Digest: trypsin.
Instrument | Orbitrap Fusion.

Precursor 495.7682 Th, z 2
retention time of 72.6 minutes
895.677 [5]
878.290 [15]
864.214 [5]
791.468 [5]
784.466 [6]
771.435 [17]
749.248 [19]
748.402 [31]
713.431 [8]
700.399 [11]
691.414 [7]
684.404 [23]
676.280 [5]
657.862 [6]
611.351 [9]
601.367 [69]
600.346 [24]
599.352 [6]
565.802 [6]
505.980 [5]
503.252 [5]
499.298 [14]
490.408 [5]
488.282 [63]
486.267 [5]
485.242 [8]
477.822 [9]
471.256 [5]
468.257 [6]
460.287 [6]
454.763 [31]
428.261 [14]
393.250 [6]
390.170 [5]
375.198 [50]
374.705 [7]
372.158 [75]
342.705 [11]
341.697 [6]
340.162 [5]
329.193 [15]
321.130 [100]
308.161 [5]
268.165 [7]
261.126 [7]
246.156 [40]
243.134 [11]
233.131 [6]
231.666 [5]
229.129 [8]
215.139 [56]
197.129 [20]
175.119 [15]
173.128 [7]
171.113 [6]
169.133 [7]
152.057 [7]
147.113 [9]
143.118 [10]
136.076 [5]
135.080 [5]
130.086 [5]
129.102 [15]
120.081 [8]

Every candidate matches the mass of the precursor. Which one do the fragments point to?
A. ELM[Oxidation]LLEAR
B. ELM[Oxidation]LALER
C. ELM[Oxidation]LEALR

A.

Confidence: 99%
Peak assignments:
b3-H2O 372.158
y5 601.367
y4 488.282
a2 215.139
y3 375.198
y2 246.156
y6 748.402
y6-CH4SO 684.404
y1 175.119
b2 243.134
y6-CH4SO²⁺ 342.705
b4-H2O 485.242
y2-NH3 229.129
y6²⁺ 374.705
int. LM[Oxidation] 261.126
int. LM[Oxidation]-CO 233.131
y4-NH3 471.256
b4 503.252
b3 390.170